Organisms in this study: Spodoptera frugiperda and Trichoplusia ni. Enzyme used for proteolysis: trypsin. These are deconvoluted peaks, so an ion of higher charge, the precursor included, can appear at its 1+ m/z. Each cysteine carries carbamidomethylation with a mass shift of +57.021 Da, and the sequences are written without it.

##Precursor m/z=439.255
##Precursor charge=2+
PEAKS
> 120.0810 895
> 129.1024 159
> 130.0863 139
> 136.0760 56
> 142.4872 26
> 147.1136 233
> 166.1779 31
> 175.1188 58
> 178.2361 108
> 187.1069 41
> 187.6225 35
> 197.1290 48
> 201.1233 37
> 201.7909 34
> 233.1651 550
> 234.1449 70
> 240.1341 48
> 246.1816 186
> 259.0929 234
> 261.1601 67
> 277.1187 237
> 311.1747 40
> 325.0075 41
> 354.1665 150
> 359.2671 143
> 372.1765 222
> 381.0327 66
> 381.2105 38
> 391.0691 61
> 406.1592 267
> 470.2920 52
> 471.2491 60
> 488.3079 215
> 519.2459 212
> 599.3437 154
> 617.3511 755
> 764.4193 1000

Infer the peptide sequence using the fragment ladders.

The precursor's neutral mass is 876.495 Da, given m/z 439.255 and charge 2+.

For the y series, read from the C-terminus and start from water plus a proton (19.018):
y1 147.1136: +128.0958 = K
y2 246.1816: +99.0680 = V
y3 359.2671: +113.0855 = L/I
y4 488.3079: +129.0408 = E
y5 617.3511: +129.0432 = E
y6 764.4193: +147.0682 = F
MH+ minus the last y ion: 113.08 = L/I

The b ions, taken from the N-terminus, build up from a proton (1.007):
b2 261.1601: +260.1528 = a gap, perhaps F + L/I
b4 519.2459: +258.0858 = tentatively E + E
Step from the final b ion to the whole peptide (MH+ - H2O): 340.25 = a stretch of undetermined residues

With a calculated mass of 876.496 Da, LFEELVK is the matched peptide. The mass differences alone cannot distinguish L from I.

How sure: 99%
Assignments:
120.0810 immonium F
129.1024 y1-H2O
130.0863 y1-NH3
147.1136 y1
233.1651 a2
246.1816 y2
259.0929 internal EE
261.1601 b2
277.1187 internal FE
354.1665 internal EEL-H2O
359.2671 y3
372.1765 internal EEL
406.1592 internal FEE
471.2491 internal EELV
488.3079 y4
519.2459 b4
599.3437 y5-H2O
617.3511 y5
764.4193 y6